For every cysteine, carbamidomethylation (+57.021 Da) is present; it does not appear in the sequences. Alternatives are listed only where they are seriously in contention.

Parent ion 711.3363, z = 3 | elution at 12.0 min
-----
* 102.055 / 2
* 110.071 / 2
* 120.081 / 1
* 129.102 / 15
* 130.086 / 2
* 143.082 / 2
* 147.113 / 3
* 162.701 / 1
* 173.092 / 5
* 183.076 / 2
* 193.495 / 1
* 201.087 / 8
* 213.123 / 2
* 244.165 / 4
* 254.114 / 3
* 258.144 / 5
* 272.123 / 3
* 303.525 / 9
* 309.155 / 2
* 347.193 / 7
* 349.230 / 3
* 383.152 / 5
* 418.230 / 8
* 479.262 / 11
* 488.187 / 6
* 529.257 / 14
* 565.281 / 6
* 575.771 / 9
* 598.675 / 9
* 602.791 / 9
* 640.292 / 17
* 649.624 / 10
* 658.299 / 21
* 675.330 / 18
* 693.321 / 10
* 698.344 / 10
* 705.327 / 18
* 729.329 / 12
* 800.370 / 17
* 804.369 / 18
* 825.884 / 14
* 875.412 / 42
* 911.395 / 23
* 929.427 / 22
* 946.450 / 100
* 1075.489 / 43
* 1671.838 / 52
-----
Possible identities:
* EAAEKEAAEKEAAEQEAAEK, 99%
Chemical formula: C87H142N24O38; Theoretical neutral mass: 2130.9917 Da; Matched intensity: 73%; From protein: Methionine synthase reductase (CHLRE_16g683550v5, A0A2K3CUX5); Position in protein: 1004-1023; Organism: Chlamydomonas reinhardtii
Fragment annotation: {"946.450": "y9", "1075.489": "y10", "875.412": "y8", "911.395": "b9-18", "929.427": "b9", "658.299": "b6", "705.327": "precursor-18^3+", "675.330": "y6", "804.369": "y7", "640.292": "b6-18", "800.370": "b8", "129.102": "y1-18", "529.257": "b5", "729.329": "b7", "693.321": "y13-18^2+", "201.087": "b2", "418.230": "y4", "347.193": "y3", "173.092": "a2", "383.152": "b4-18", "258.144": "y2-18", "147.113": "y1", "254.114": "b3-18", "272.123": "b3", "183.076": "b2-18", "102.055": "a1", "130.086": "y1-17", "143.082": "int. AA"}

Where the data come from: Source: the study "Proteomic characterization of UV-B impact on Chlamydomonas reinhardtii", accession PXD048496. Sampled organism(s): Chlamydomonas reinhardtii. Recorded for this sample: material: cells, membrane-enriched pellet; treatment: control (UV-B blocked); time: 16 h; medium: High Salt Medium. The protein sample was treated with trypsin for digestion. Spectra were acquired on Q Exactive HF.